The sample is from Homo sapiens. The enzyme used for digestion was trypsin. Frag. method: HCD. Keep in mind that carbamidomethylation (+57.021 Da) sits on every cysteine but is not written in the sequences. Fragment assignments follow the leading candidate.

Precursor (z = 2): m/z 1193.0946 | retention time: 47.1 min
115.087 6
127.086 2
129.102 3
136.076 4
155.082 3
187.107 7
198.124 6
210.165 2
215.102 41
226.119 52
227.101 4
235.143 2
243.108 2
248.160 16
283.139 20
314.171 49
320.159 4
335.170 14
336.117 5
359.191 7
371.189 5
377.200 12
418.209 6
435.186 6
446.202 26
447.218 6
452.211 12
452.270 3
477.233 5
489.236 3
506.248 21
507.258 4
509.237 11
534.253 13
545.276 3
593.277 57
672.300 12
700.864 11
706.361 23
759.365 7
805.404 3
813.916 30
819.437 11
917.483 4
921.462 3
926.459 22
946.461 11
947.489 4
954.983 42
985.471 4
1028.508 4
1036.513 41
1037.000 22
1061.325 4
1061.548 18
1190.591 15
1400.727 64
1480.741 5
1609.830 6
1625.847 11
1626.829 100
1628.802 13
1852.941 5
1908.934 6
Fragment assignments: {"y(2) +TK": 248.160, "y(3) +E": 377.200, "y(4) +E": 506.248, "y(5) +S": 593.277, "y(6) +L": 706.361, "y(7) +L": 819.437, "y(8) +Q": 947.489, "y(9) +N": 1061.548, "y(10) +E": 1190.591, "y(12) +PL": 1400.727, "y(12)++": 700.864, "y(14) +PQ[Deamidated]": 1626.829, "y(14)++": 813.916, "y(16)++ +PQ": 926.459, "y(17) +G": 1908.934, "y(17)++": 954.983, "y(18)++ +Y": 1036.513, "b(2) +DV": 215.102, "b(3) +V": 314.171, "b(4) +Y": 477.233, "b(5) +G": 534.253, "b(7) +PQ": 759.365, "b(9) +PQ[Deamidated]": 985.471, "y(1)-H2O": 129.102, "y(3)-H2O": 359.191, "y(14)-NH3++": 805.404, "y(17)-NH3++": 946.461, "a(2)": 187.107, "internal-GP-CO": 127.086, "internal-GP": 155.082, "internal-PQ-CO": 198.124, "internal-PQ": 226.119, "internal-PQ[Deamidated]": 227.101, "internal-NQ": 243.108, "internal-GPQ": 283.139, "internal-VYG": 320.159, "internal-YGPQ": 446.202, "internal-PQPQ[Deamidated]": 452.211, "immonium Y": 136.076}
Top hit: DVVYGPQPQ[Deamidated]PLENQLLSEETK (almost certain)
Mods: deamidation on Q9
Calculated mass: 2384.1747 Da
Matched intensity: 82%
Cleavages seen: 15 of 20
Protein's organism: Homo sapiens
Order not shown by the fragments: D1-V2, P6-Q7, P8-Q9, P10-L11, T20-K21